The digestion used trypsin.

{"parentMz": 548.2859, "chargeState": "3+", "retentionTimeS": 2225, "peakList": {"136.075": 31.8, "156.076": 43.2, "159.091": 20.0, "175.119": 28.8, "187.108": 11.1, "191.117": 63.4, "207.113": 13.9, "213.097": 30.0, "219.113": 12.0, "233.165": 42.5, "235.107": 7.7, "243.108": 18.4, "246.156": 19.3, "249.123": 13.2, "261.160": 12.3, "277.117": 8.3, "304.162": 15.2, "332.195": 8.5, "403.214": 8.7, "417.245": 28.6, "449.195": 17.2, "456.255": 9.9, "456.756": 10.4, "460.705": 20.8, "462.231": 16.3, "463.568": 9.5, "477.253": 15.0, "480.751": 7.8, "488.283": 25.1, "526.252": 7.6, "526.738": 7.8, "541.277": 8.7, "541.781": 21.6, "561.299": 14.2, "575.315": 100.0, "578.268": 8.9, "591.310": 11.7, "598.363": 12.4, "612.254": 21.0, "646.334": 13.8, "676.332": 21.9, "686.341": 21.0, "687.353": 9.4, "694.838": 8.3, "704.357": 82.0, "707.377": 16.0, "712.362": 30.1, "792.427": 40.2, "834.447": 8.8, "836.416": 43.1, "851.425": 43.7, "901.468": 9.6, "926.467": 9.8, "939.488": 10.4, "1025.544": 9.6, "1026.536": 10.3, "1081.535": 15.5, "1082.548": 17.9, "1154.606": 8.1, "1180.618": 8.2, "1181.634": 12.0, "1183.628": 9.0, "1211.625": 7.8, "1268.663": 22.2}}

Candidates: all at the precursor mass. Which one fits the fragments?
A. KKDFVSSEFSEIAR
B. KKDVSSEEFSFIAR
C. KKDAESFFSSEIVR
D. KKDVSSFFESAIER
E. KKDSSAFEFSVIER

It's D: KKDVSSFFESAIER. b and y ion matches: 6 for A, 2 for B, 1 for C, 9 for D and 4 for E.

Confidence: high
Marked peaks: 175.12: y1, 304.16: y2, 417.25: y3, 488.28: y4, 526.25: b9-NH3²⁺, 575.32: y5, 578.27: y10-NH3²⁺, 686.34: y6-H2O, 704.36: y6, 792.43: b7, 851.43: y7, 939.49: b8